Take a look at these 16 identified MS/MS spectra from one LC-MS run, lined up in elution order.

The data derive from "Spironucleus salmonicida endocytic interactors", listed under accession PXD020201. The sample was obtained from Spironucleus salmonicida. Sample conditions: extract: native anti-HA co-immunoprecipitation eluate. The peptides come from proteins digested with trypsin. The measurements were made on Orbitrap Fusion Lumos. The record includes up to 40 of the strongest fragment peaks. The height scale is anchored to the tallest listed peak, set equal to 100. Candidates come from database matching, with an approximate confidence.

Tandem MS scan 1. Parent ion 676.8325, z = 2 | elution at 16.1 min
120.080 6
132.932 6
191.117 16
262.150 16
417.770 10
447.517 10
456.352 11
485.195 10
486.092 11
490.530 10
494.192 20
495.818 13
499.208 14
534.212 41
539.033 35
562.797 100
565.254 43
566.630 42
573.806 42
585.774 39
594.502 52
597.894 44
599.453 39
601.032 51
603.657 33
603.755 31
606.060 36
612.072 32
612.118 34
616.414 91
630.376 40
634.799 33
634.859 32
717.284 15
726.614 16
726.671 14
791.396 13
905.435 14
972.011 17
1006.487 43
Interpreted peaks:
120.080 → imm(F)
191.117 → a2
262.150 → y2
791.396 → y7
905.435 → y8
1006.487 → y9
Hits: {"AFQTNNSSQISR": 0.90}
Calculated monoisotopic mass: 1351.6480 Da | Explained intensity: 9% | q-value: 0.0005 | Protein: Uncharacterized protein (SS50377_17121, V6LF84) | Taxon: Spironucleus salmonicida

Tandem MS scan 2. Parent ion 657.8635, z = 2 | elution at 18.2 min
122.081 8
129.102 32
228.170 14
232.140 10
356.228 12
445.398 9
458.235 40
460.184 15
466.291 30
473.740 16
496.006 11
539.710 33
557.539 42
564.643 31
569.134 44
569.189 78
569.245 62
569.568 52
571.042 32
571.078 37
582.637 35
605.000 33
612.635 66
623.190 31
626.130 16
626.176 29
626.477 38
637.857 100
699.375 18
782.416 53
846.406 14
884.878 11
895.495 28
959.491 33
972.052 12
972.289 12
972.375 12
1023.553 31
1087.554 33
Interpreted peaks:
228.170 → b2
232.140 → y2
356.228 → b3
458.235 → y4
699.375 → y7
782.416 → y8-CH4SO
846.406 → y8
895.495 → y9-CH4SO
959.491 → y9
1023.553 → y10-CH4SO
1087.554 → y10
Hits: {"VKQLM[Oxidation]GALPEGR": 0.90}
Calculated monoisotopic mass: 1313.7126 Da | Explained intensity: 24% | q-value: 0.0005 | Protein: Uncharacterized protein (SS50377_11905, V6LUQ4) | Taxon: Spironucleus salmonicida

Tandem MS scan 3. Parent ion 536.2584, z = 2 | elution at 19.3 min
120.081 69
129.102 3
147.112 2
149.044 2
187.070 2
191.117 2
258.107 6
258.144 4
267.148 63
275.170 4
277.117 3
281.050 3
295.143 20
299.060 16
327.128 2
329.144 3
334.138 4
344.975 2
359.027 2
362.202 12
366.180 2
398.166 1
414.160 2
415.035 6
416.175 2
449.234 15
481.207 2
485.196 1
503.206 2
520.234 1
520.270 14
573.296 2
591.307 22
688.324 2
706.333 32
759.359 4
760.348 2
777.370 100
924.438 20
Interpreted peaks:
120.081 → imm(F)
129.102 → y1-H2O
147.112 → y1
187.070 → AD internal
258.107 → ADA internal
258.144 → y2-NH3
267.148 → a2
275.170 → y2
295.143 → b2
329.144 → ADAA internal
334.138 → FAD internal
362.202 → y3
366.180 → b3
449.234 → y4
481.207 → b4
520.270 → y5
573.296 → y6-H2O
591.307 → y6
688.324 → y7-H2O
706.333 → y7
759.359 → y8-H2O
760.348 → y8-NH3
777.370 → y8
924.438 → y9
Hits: {"FFADAASSQK": 0.99}
Calculated monoisotopic mass: 1070.5033 Da | Explained intensity: 89% | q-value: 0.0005 | Protein: Hsp88-like protein (SS50377_12298, V6LTM7) | Taxon: Spironucleus salmonicida

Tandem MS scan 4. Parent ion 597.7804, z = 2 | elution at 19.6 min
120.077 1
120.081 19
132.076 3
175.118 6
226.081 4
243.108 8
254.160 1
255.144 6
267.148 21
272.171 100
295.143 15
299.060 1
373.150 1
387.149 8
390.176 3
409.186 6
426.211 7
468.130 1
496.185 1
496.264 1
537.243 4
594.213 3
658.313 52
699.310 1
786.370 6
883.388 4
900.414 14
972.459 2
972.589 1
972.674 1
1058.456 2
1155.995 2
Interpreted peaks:
120.081 → imm(F)
175.118 → y1
243.108 → NQ internal
254.160 → y2-H2O
255.144 → y2-NH3
267.148 → a2
272.171 → y2
295.143 → b2
387.149 → PSSD internal
390.176 → FNQ internal
409.186 → b3
537.243 → b4
658.313 → y6
786.370 → y7
883.388 → y8-NH3
900.414 → y8
Hits: {"FFNQPSSDPR": 0.99}
Calculated monoisotopic mass: 1193.5465 Da | Explained intensity: 89% | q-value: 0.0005

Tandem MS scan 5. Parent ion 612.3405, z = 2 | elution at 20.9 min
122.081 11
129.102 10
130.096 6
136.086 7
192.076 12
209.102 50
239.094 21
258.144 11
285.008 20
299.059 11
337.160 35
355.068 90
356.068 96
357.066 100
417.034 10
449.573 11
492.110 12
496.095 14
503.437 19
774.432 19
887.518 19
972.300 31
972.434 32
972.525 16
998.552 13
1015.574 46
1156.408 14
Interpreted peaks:
129.102 → y1-H2O
209.102 → b2
258.144 → y2-NH3
337.160 → b3
774.432 → y7
887.518 → y8
998.552 → y9-NH3
1015.574 → y9
Hits: {"AHQLSDLALQK": 0.90}
Calculated monoisotopic mass: 1222.6670 Da | Explained intensity: 27% | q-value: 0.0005 | Protein: Intraflagellar transport protein 172 (SS50377_13884, V6LNU0) | Taxon: Spironucleus salmonicida

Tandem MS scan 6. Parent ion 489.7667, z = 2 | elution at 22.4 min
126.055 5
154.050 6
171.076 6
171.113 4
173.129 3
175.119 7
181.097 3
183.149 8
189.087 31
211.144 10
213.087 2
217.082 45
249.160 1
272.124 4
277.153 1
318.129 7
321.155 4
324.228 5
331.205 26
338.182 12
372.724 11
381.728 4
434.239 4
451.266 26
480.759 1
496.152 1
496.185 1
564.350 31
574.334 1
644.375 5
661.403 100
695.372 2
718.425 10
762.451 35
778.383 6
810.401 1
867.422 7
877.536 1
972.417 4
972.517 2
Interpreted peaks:
175.119 → y1
183.149 → PL-CO internal
189.087 → a2
211.144 → PL internal
217.082 → b2
249.160 → IY-CO internal
277.153 → IY internal
318.129 → b3
321.155 → y2-NH3
324.228 → PLI internal
331.205 → y5 2+
338.182 → y2
372.724 → y6-H2O 2+
381.728 → y6 2+
434.239 → y3-NH3
451.266 → y3
480.759 → parent-H2O 2+
564.350 → y4
644.375 → y5-NH3
661.403 → y5
762.451 → y6
Hits: {"SETPLIYR": 0.99}
Calculated monoisotopic mass: 977.5182 Da | Explained intensity: 84% | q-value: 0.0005 | Protein: isoleucine--tRNA ligase (SS50377_15466, V6LIT6) | Taxon: Spironucleus salmonicida

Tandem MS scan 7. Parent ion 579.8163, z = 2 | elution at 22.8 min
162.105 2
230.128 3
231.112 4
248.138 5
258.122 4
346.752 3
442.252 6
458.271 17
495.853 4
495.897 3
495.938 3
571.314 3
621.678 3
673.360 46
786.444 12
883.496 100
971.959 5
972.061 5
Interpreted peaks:
248.138 → a2
258.122 → b2-H2O
442.252 → y8 2+
458.271 → y4
673.360 → y6
786.444 → y7
883.496 → y8
Hits: {"QFPISQPVSR": 0.90}
Calculated monoisotopic mass: 1157.6193 Da | Explained intensity: 83% | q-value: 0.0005 | Protein: Kinase, CDC7 (SS50377_16552, V6LGT2) | Taxon: Spironucleus salmonicida

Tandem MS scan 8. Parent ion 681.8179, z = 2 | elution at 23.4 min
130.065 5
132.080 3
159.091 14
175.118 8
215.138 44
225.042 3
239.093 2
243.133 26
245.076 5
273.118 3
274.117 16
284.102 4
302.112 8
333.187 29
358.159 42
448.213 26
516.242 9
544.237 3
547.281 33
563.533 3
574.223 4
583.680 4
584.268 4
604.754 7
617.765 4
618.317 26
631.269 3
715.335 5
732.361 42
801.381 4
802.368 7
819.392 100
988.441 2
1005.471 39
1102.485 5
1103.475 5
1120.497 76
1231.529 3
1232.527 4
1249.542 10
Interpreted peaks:
159.091 → imm(W)
175.118 → y1
215.138 → a2
243.133 → b2
245.076 → ED internal
273.118 → SNA internal
274.117 → WS internal
302.112 → DW internal
333.187 → y3
358.159 → b3
448.213 → y4
516.242 → a4
544.237 → b4
547.281 → y5
618.317 → y6
631.269 → b5
715.335 → y7-NH3
732.361 → y7
801.381 → y8-H2O
802.368 → y8-NH3
819.392 → y8
988.441 → y9-NH3
1005.471 → y9
1102.485 → y10-H2O
1103.475 → y10-NH3
1120.497 → y10
1231.529 → y11-H2O
1232.527 → y11-H2O isotope
1249.542 → y11
Hits: {"LEDWSNAVDSAR": 0.99}
Calculated monoisotopic mass: 1361.6212 Da | Explained intensity: 93% | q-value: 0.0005 | Protein: Clathrin heavy chain (SS50377_14164, V6LQ88) | Taxon: Spironucleus salmonicida

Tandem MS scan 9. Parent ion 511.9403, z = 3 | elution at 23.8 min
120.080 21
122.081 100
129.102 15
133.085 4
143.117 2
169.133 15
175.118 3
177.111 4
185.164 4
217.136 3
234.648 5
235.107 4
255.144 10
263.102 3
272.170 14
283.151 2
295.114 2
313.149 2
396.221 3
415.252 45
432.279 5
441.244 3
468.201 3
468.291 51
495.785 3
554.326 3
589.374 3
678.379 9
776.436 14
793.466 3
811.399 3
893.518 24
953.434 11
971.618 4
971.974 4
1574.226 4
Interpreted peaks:
120.080 → imm(F)
175.118 → y1
234.648 → y4 2+
235.107 → a2
255.144 → y2-NH3
263.102 → b2
272.170 → y2
313.149 → PSGA internal
468.291 → y4
893.518 → y9
953.434 → b9
Hits: {"FDSYKPSGALPVPR": 0.90}
Calculated monoisotopic mass: 1532.7987 Da | Explained intensity: 36% | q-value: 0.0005 | Protein: SNF2 family chromodomain helicase-DNA-binding protein (SS50377_12970, V6M1F1) | Taxon: Spironucleus salmonicida

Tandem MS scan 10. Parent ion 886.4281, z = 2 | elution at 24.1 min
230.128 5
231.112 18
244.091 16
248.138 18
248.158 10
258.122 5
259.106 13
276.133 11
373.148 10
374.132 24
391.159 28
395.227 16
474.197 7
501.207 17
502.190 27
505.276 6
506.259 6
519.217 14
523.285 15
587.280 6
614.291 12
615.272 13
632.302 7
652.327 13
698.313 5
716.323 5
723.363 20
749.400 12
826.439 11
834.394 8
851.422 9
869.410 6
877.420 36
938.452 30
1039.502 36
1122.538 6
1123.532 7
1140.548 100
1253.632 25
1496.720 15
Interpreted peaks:
244.091 → DQ internal
248.138 → a2
248.158 → y2
258.122 → b2-H2O
259.106 → b2-NH3
276.133 → b2
373.148 → b3-H2O
374.132 → b3-NH3
391.159 → b3
395.227 → y3
501.207 → b4-H2O
502.190 → b4-NH3
505.276 → y4-H2O
506.259 → y4-NH3
519.217 → b4
523.285 → y4
614.291 → b5-H2O
615.272 → b5-NH3
632.302 → b5
652.327 → y5
716.323 → b6-NH3
723.363 → y6
834.394 → b7
851.422 → y7
877.420 → parent-H2O 2+
938.452 → y8
1039.502 → y9
1122.538 → y10-H2O
1123.532 → y10-NH3
1140.548 → y10
1253.632 → y11
1496.720 → y13
Hits: {"QFDQITTSQAEQFTK": 0.99}
Calculated monoisotopic mass: 1770.8424 Da | Explained intensity: 89% | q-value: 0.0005 | Protein: Pyruvate-flavodoxin oxidoreductase 2 (SS50377_18347, K7R5F6) | Taxon: Spironucleus salmonicida

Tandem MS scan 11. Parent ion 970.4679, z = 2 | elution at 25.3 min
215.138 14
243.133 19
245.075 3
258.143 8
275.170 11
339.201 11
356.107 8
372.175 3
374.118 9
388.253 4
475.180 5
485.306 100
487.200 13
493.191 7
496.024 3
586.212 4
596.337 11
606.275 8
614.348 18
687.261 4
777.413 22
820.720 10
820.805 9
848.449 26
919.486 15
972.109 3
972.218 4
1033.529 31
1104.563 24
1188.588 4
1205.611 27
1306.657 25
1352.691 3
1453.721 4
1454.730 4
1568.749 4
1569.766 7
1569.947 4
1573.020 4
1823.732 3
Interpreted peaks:
215.138 → a2
243.133 → b2
245.075 → ED internal
258.143 → y2-NH3
275.170 → y2
339.201 → PLQ internal
356.107 → EED-H2O internal
372.175 → b3
374.118 → EED internal
388.253 → y3
485.306 → y4
487.200 → b4
493.191 → EDFT internal
596.337 → y5-H2O
614.348 → y5
777.413 → y6
848.449 → y7
919.486 → y8
1033.529 → y9
1104.563 → y10
1188.588 → y11-NH3
1205.611 → y11
1306.657 → y12
1453.721 → y13
1454.730 → y13 isotope
1568.749 → y14
1569.766 → y14 isotope
Hits: {"IEEDFTTANAAYEPLQK": 0.99}
Calculated monoisotopic mass: 1938.9211 Da | Explained intensity: 87% | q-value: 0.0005 | Protein: Hsp88-like protein (SS50377_12298, V6LTM7) | Taxon: Spironucleus salmonicida

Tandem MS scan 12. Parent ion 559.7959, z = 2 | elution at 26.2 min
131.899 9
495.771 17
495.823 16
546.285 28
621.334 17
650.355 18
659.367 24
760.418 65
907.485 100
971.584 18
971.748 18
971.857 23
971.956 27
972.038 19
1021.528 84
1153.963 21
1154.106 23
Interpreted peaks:
546.285 → y4
659.367 → y5
760.418 → y6
907.485 → y7
1021.528 → y8
Hits: {"PNFTIEEIR": 0.99}
Calculated monoisotopic mass: 1117.5768 Da | Explained intensity: 57% | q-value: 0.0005 | Protein: Elongation factor 2 (SS50377_15477, V6LIQ4) | Taxon: Spironucleus salmonicida

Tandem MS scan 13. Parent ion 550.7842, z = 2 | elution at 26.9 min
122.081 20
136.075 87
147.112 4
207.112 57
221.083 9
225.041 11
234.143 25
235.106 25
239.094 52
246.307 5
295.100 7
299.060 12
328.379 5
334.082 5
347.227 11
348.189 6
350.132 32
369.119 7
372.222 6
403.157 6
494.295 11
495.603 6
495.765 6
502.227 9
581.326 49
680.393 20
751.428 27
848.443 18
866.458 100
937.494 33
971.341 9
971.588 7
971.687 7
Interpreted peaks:
136.075 → imm(Y)
147.112 → y1
207.112 → a2
234.143 → y2
235.106 → b2
347.227 → y3
348.189 → SFL internal
350.132 → b3
403.157 → b4-H2O
494.295 → y4
502.227 → b5-H2O
581.326 → y5
680.393 → y6
751.428 → y7
848.443 → y8-H2O
866.458 → y8
937.494 → y9
Hits: {"YADAVSFLSK": 0.99}
Calculated monoisotopic mass: 1099.5550 Da | Explained intensity: 75% | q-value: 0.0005 | Protein: WD40 repeat protein (SS50377_12331, V6LV98) | Taxon: Spironucleus salmonicida

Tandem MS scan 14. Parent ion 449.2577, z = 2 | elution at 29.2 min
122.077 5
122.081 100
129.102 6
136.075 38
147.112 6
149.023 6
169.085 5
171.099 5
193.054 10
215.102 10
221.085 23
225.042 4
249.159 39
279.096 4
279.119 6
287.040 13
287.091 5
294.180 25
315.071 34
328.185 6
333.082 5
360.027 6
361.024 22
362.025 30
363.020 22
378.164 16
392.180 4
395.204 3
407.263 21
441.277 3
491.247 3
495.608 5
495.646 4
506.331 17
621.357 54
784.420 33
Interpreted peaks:
129.102 → y1-H2O
136.075 → imm(Y)
147.112 → y1
215.102 → DV internal
249.159 → a2
279.096 → YD internal
294.180 → y2
328.185 → DVL internal
378.164 → YDV internal
392.180 → b3
407.263 → y3
491.247 → b4
506.331 → y4
621.357 → y5
784.420 → y6
Hits: {"LYDVLFK": 0.99}
Calculated monoisotopic mass: 896.5008 Da | Explained intensity: 47% | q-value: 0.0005 | Protein: glutamine--tRNA ligase (SS50377_18464, V6LCI5) | Taxon: Spironucleus salmonicida

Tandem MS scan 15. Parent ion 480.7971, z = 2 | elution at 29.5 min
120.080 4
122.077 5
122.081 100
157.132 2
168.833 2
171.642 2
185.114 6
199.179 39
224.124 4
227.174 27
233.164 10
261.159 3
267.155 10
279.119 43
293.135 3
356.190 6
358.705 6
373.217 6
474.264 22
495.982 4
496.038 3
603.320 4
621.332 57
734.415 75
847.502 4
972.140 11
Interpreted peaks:
120.080 → imm(F)
199.179 → a2
227.174 → b2
233.164 → IF-CO internal
261.159 → IF internal
356.190 → y3-NH3
358.705 → y6-H2O 2+
373.217 → y3
474.264 → y4
603.320 → y5-H2O
621.332 → y5
734.415 → y6
847.502 → y7
Hits: {"LLIFTPTR": 0.99}
Calculated monoisotopic mass: 959.5804 Da | Explained intensity: 57% | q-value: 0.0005 | Protein: Uncharacterized protein (SS50377_13646, V6LP08) | Taxon: Spironucleus salmonicida

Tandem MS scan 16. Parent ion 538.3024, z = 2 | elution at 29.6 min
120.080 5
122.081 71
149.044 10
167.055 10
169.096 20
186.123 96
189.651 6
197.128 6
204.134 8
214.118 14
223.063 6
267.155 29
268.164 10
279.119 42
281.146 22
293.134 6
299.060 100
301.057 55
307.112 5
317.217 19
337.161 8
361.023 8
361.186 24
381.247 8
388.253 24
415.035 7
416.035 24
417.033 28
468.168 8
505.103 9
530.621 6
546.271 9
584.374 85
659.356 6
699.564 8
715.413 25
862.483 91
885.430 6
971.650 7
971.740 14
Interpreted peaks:
120.080 → imm(F)
186.123 → a2
197.128 → PV internal
204.134 → y2
214.118 → b2
268.164 → PVA internal
317.217 → y3
361.186 → b3
381.247 → PVAL internal
388.253 → y4
584.374 → y6
715.413 → y7
862.483 → y8
Hits: {"NVFMPVALGK": 0.99}
Calculated monoisotopic mass: 1074.5896 Da | Explained intensity: 44% | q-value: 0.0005 | Protein: Pyruvate-flavodoxin oxidoreductase 3 (SS50377_15961, K7REL0) | Taxon: Spironucleus salmonicida